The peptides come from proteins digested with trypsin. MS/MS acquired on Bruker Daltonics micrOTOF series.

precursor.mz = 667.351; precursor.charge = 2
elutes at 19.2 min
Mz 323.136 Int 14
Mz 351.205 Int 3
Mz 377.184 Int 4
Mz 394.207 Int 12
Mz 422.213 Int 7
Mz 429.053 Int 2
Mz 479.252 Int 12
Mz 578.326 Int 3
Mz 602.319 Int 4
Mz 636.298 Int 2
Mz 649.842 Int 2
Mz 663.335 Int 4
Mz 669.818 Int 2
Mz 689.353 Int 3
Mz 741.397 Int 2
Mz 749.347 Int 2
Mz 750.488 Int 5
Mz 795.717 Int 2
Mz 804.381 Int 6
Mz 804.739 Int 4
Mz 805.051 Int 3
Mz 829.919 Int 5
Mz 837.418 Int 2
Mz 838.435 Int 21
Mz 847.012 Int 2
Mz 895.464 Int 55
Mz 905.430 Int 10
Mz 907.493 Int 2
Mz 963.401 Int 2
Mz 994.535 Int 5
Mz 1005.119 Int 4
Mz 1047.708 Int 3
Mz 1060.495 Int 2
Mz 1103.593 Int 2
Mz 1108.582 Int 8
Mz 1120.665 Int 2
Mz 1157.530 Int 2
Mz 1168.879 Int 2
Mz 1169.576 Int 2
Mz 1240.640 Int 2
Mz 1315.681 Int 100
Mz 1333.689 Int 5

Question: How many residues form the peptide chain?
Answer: Number of residues: 13.

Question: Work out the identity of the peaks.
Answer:
351.205 y3 +GFK
479.252 y5 +GA
578.326 y6 +V
741.397 y7 +Y
838.435 y8 +P
895.464 y9 +G
994.535 y10 +V
1108.582 y11 +N
323.136 b3-NH3
837.418 b8-H2O
1169.576 b12-H2O
1333.689 precursor

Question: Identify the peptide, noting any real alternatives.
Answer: QPNVGPYVGAGFK (confident)